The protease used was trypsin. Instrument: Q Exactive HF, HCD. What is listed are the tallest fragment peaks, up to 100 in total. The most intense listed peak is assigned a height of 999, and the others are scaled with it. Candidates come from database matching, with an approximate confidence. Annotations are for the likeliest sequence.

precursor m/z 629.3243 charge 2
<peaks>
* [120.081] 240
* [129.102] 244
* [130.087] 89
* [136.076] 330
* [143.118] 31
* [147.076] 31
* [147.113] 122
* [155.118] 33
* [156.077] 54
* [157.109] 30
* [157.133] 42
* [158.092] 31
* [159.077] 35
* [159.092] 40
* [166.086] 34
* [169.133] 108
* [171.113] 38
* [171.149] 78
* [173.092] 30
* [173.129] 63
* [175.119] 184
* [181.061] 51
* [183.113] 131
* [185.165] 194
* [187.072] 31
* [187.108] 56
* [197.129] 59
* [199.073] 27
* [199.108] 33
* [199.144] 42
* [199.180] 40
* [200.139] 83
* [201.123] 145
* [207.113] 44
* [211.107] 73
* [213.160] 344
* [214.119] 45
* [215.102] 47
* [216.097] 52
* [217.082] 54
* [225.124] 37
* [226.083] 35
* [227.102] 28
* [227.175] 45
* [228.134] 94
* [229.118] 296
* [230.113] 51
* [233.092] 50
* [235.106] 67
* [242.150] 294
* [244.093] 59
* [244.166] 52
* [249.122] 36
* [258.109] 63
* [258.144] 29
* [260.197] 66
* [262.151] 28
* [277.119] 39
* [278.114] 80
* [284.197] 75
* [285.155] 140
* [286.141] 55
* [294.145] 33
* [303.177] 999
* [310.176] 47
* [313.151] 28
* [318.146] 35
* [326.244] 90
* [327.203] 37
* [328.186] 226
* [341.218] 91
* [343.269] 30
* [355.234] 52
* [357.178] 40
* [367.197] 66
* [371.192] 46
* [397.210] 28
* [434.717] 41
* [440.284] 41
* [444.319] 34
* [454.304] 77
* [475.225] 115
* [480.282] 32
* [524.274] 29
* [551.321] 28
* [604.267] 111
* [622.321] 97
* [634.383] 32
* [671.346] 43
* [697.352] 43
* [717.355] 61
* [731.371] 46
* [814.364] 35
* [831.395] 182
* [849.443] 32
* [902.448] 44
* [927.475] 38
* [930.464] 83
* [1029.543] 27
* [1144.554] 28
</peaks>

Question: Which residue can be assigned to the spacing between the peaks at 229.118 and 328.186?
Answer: The distance between the peaks is 99.068, which fits the residue mass of valine (V), 99.068.

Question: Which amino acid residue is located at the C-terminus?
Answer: R, that is, arginine.

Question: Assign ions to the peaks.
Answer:
- 175.119: y1+
- 303.177: y2+
- 475.225: y4+
- 604.267: y5+
- 717.355: y6+
- 831.395: y7+
- 930.464: y8+
- 1144.554: y10+
- 229.118: b2+
- 328.186: b3+
- 157.109: y1-H2O+
- 158.092: y1-NH3+
- 814.364: y7-NH3+
- 211.107: b2-H2O+
- 310.176: b3-H2O+
- 524.274: b5-NH3+
- 201.123: a2+
- 327.203: internal-VNL
- 357.178: internal-NLE

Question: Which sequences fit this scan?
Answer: IDVVNLEGN[Deamidated]QR
Confidence in the match: 98%

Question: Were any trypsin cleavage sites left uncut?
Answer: None were missed.

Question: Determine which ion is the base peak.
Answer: Peak at m/z 303.177, assigned y2+: the last 2 residues (QR), charge 1+.

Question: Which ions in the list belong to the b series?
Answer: b2 and b3.

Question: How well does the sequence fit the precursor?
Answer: theoretical_mz=629.3253; error=-1.6 ppm.